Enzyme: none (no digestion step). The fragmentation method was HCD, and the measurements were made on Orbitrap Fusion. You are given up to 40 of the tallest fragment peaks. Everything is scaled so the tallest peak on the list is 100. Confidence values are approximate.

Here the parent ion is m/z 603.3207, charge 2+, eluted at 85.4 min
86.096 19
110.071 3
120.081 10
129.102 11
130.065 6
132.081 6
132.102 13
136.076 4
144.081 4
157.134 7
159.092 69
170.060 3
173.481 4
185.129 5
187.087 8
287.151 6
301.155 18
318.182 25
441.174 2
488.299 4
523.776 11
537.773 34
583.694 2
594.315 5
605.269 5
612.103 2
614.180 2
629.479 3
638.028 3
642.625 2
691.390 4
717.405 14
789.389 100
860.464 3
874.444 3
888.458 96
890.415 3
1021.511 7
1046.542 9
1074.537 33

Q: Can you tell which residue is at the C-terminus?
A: L/I, that is, leucine or isoleucine.

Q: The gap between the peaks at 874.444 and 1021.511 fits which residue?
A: Spacing 147.067 -> phenylalanine (F), residue mass 147.068.

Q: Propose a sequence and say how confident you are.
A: ALFREGDVWI
Posterior probability: 99%
Competing matches: none close

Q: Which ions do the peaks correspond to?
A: y_1 +I (132.102) | y_2 +W (318.182) | y_7 (874.444) | y_8 +F (1021.511) | b_2 +AL (185.129) | b_4 +FR (488.299) | b_7 +EGD (789.389) | b_8 +V (888.458) | b_9 +W (1074.537) | b_9^2+ (537.773) | a_2 (157.134) | a_8 (860.464) | a_9 (1046.542) | parent-18^2+ (594.315) | imm(L/I) (86.096) | imm(F) (120.081) | imm(W) (159.092)

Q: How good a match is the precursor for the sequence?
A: The m/z should be 603.3193 in theory, so the error is +2.3 ppm.

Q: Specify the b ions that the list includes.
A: b2, b4, b7, b8 and b9.